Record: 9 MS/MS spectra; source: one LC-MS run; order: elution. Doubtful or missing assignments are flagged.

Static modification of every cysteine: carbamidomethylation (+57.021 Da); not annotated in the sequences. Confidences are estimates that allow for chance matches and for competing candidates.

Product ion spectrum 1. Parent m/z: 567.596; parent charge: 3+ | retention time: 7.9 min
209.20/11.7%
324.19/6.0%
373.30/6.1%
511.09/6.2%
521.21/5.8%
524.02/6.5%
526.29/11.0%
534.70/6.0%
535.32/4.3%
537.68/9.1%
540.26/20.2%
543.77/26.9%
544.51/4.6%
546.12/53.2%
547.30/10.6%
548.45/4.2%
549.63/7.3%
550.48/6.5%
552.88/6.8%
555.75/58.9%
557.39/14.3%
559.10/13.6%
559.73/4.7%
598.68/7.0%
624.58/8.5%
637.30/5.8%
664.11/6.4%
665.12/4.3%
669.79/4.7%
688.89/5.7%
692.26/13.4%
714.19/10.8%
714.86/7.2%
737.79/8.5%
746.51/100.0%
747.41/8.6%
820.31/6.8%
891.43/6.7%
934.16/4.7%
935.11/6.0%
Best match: AHDENNQ(deam)AKM(ox)GDVVR, low, 45% or AHDENN(deam)QAKM(ox)GDVVR, very low, 20% or AHDEN(deam)NQAKM(ox)GDVVR, very low, 20% or AHDENNQAKM(ox)GDVVR selected as M+1, very low, 10%
Ions assigned, assuming the first:
  373.30 y(3)
  692.26 y(6)
  820.31 y(7)
  891.43 y(8)
  624.58 y(11)^2
  746.51 y(13)^2
  209.20 b(2)
  324.19 b(3)
  714.19 b(13)^2
  737.79 y(13)-H2O^2
  664.11 b(6)-NH3
  559.10 y(10)-H2O^2 or y(10)-NH3^2

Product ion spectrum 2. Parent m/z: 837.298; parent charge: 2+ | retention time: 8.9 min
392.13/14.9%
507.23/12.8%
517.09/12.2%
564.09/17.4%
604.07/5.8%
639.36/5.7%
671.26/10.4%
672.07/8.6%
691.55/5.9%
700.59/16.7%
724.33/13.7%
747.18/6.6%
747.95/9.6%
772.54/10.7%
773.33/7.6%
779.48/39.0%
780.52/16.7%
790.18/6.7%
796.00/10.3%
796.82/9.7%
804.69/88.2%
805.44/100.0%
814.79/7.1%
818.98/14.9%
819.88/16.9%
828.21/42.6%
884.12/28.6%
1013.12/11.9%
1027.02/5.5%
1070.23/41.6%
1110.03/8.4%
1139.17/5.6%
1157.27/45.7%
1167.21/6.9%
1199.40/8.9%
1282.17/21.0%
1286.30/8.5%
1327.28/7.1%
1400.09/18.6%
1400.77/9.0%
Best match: LCNESGECCGN(deam)GCR, high, 99%
Ions assigned:
  392.13 y(3)
  564.09 y(5)
  724.33 y(6)
  884.12 y(7)
  1013.12 y(8)
  1070.23 y(9)
  1157.27 y(10)
  1286.30 y(11)
  700.59 y(12)^2
  517.09 b(4)
  604.07 b(5)
  790.18 b(7)
  1110.03 b(9)
  1167.21 b(10)
  1282.17 b(11)
  691.55 y(12)-H2O^2
  507.23 y(4) or y(8)^2
  828.21 p-H2O^2

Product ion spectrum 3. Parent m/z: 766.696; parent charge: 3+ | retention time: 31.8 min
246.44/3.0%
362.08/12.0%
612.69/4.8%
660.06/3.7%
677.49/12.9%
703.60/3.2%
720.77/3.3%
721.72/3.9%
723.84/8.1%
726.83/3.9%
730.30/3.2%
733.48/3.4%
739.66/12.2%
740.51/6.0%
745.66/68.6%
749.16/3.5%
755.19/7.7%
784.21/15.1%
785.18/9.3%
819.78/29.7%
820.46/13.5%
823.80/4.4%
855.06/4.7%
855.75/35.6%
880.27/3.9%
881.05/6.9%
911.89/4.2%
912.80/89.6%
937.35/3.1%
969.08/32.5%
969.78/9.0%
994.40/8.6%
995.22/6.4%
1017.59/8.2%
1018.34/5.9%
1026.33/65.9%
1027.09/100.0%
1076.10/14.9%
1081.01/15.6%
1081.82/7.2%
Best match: M(ox)VDLNAADVEAAMRM(diox)VEGTAR, low, 50% or M(ox)VDLNAADVEAAM(diox)RMVEGTAR, very low, 35%
Positional isomers that this scan does not fully resolve.
Ions assigned, assuming the first:
  612.69 y(11)^2
  677.49 y(12)^2
  726.83 y(13)^2
  784.21 y(14)^2
  819.78 y(15)^2
  855.75 y(16)^2
  912.80 y(17)^2
  969.08 y(18)^2
  1026.33 y(19)^2
  1076.10 y(20)^2
  362.08 b(3)
  1017.59 y(19)-H2O^2

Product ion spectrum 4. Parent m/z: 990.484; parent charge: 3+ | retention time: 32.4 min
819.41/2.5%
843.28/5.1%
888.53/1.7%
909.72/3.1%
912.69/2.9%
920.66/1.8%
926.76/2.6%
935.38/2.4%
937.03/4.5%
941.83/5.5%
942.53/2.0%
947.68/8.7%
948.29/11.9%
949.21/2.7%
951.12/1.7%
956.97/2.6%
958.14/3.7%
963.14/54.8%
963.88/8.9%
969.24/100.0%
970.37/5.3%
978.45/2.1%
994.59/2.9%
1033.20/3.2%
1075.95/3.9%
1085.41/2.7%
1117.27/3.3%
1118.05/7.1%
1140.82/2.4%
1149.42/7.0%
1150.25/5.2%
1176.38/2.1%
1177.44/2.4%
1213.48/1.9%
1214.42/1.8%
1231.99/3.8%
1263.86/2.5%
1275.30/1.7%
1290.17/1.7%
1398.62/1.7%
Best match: EIAETKM(ox)VDLNAADVEAAMRM(diox)VEGTAR, very low, 20% or EIAETKM(ox)VDLNAADVEAAM(diox)RMVEGTAR, very low, 15%
Positional isomers that this scan does not fully resolve.
Ions assigned, assuming the first:
  912.69 y(17)^2
  969.24 y(18)^2
  1075.95 y(20)^2
  947.68 y(26)^3
  819.41 b(7)

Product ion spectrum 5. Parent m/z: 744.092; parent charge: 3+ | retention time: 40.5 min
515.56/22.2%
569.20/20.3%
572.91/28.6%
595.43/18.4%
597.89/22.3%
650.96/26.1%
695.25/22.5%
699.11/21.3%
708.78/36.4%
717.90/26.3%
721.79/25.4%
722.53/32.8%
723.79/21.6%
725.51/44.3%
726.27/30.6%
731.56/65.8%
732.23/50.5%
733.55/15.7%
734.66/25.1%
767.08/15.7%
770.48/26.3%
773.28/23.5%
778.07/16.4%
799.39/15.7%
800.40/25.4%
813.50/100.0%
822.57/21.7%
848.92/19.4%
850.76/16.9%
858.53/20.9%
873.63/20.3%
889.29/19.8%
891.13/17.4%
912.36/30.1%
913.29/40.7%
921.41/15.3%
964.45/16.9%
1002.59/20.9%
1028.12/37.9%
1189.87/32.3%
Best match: RLSVIDEVQSTTTHFVLKR selected as M+1, high, 99%
Ions assigned:
  515.56 y(4)
  799.39 y(6)
  1189.87 y(10)
  595.43 y(10)^2
  708.78 y(12)^2
  813.50 b(7)
  964.45 b(17)^2
  1028.12 b(18)^2

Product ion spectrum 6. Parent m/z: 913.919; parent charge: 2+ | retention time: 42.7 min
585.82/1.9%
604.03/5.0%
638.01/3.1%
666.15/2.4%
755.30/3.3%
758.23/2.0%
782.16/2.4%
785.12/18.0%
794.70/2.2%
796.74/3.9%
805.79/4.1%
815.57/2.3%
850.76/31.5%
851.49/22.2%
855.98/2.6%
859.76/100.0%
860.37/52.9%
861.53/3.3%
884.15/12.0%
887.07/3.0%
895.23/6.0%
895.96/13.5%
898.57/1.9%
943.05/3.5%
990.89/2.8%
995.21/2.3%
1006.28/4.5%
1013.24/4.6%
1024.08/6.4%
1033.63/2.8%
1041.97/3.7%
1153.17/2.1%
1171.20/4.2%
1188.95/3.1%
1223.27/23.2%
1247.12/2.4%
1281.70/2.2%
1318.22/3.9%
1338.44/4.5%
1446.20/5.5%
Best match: ESTGNDPLEVFEQAM(diox)K, fairly high, 85%
Ions assigned:
  638.01 y(5)
  785.12 y(6)
  884.15 y(7)
  1013.24 y(8)
  1223.27 y(10)
  1338.44 y(11)
  755.30 y(13)^2
  805.79 y(14)^2
  604.03 b(6)
  943.05 b(9)
  1318.22 b(12)
  995.21 y(8)-H2O
  585.82 b(6)-H2O
  1024.08 b(10)-H2O
  1171.20 b(11)-H2O

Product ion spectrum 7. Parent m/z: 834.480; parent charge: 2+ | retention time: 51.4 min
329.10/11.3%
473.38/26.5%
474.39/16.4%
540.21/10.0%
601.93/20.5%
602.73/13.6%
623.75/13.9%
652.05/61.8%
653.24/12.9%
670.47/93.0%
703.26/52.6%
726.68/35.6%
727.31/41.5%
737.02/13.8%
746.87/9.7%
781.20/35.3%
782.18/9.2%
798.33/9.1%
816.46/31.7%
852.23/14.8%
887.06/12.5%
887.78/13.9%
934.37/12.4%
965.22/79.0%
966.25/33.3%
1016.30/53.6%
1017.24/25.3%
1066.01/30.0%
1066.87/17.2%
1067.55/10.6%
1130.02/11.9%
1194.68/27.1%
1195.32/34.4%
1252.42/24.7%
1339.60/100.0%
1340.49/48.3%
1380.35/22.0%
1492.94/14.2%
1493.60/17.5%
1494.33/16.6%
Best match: SQLPLIEAITQGQ(deam)LR, medium, 70% or SQLPLIEAITQ(deam)GQLR, very low, 25%
Positional isomers that this scan does not fully resolve.
Ions assigned, assuming the first:
  601.93 y(5)
  703.26 y(6)
  816.46 y(7)
  887.06 y(8)
  1016.30 y(9)
  1339.60 y(12)
  670.47 y(12)^2
  727.31 y(13)^2
  329.10 b(3)
  652.05 b(6)
  781.20 b(7)
  852.23 b(8)
  965.22 b(9)
  1194.68 b(11)
  1380.35 b(13)
  1493.60 b(14)
  798.33 y(7)-H2O
  653.24 b(6) M+1
  782.18 b(7) M+1
  966.25 b(9) M+1
  1017.24 y(9) M+1
  1340.49 y(12) M+1

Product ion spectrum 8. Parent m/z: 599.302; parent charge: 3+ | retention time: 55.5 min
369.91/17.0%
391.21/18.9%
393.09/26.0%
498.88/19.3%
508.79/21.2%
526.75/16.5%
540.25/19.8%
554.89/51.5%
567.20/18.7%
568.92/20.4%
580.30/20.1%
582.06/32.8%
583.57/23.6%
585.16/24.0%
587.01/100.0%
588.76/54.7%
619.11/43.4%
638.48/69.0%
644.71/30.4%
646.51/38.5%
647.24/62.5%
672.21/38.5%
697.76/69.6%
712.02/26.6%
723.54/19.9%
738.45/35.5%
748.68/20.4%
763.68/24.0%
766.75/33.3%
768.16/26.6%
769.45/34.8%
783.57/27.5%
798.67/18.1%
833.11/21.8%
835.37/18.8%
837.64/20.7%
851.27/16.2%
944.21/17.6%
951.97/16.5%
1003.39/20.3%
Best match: DFEGAVPDLLM(ox)ELTTK selected as M+1, medium, 75%
Ions assigned:
  738.45 y(6)
  369.91 y(6)^2
  851.27 y(7)
  540.25 y(9)^2
  588.76 y(10)^2
  638.48 y(11)^2
  766.75 y(14)^2
  619.11 b(6)

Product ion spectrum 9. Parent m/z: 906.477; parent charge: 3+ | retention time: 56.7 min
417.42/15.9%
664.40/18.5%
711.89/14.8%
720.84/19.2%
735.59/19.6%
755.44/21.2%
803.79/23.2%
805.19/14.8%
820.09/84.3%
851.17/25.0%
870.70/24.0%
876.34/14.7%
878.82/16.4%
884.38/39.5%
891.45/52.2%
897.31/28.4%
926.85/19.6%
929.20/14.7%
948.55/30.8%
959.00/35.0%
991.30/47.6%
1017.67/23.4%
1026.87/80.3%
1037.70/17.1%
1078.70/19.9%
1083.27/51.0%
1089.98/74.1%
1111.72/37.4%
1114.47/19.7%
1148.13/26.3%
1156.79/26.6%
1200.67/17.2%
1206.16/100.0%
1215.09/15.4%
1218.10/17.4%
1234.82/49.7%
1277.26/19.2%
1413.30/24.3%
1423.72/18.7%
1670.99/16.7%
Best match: LVDEAYKYMLNVAEEGGVALFVGTK selected as M+1, fairly high, 90%
Ions assigned:
  664.40 y(6)
  735.59 y(7)
  891.45 y(9)
  948.55 y(10)
  720.84 b(12)^2
  820.09 b(14)^2
  991.30 b(18)^2
  1026.87 b(19)^2
  1083.27 b(20)^2
  1234.82 b(23)^2
  1148.13 b(21)-H2O^2
  876.34 b(15)-NH3^2 or b(15)-H2O^2

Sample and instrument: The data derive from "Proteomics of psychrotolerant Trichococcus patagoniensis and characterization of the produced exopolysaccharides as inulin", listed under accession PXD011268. The sample was prepared from Trichococcus patagoniensis. Experimental condition: strain: DSM 18806T; material: cells; treatment: growth at 0 °C; extract: French press lysate, in-gel tryptic digest; fraction: gel slice d. The protease here was trypsin. The instrument in this experiment was LTQ Orbitrap; ions were fragmented by CID. MS2 resolution: low (0.5 m/z tolerance).